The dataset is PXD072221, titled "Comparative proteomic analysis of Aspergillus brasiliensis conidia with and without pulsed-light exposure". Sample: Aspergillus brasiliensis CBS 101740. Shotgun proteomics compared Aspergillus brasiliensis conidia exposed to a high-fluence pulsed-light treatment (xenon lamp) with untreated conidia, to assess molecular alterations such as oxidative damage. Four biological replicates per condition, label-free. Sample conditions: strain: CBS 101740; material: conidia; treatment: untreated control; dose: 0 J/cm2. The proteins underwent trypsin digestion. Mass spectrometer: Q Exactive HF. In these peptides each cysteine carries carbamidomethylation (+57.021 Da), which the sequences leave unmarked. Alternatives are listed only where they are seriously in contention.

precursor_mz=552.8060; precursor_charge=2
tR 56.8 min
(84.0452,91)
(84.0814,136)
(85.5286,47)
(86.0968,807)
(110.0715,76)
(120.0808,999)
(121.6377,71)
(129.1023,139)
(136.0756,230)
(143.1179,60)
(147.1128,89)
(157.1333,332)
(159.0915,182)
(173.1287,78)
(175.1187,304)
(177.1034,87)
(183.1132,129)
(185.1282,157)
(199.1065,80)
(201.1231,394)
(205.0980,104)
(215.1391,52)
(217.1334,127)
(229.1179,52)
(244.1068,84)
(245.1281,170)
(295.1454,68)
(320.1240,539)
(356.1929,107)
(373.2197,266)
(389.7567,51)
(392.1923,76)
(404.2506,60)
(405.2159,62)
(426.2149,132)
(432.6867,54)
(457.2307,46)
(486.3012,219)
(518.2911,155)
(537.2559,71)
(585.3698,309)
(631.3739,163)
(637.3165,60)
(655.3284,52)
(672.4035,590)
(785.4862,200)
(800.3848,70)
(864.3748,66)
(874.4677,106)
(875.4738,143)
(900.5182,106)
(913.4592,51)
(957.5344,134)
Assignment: FGDLSVLPTR
Estimated probability: 0.99
Modifications: none
Chemical formula: C50H81N13O15
Matched intensity: 61%
Bond coverage: 8 of 9
From protein: Pyruvate carboxylase (ASPBRDRAFT_127560, A0A1L9UI34)
Location: 1038-1047
Taxon: Aspergillus brasiliensis
Stretches of unproven order: P8-T9
Interpreted peaks: y1 = 175.1187, y3 = 373.2197, y4 = 486.3012, y5 = 585.3698, y6 = 672.4035, y7 = 785.4862, y8 = 900.5182, y9 = 957.5344, b2 = 205.0980, b3 = 320.1240, y3-NH3 = 356.1929, a2 = 177.1034, int(LS-CO) = 173.1287, int(LS-H2O) = 183.1132, int(PT) = 199.1065, int(LS) = 201.1231, int(DL) = 229.1179, L/I immonium = 86.0968, F immonium = 120.0808